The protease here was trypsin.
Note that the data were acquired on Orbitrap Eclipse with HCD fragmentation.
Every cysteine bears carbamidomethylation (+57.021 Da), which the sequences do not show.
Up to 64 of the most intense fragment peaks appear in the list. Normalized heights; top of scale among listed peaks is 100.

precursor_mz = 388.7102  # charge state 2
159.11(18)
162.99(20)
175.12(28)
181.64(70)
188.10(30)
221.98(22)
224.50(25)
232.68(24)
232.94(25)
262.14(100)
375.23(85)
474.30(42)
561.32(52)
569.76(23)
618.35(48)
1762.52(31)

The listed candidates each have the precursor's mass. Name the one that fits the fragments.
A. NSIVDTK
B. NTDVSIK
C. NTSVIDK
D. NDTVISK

C, that is, NTSVIDK. The b and y ion matches total 0 for A, 1 for B, 4 for C and 0 for D.

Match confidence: firm, 98%
Fragment annotation: 188.10 [a2]; 262.14 [y2]; 375.23 [y3]; 474.30 [y4]; 561.32 [y5]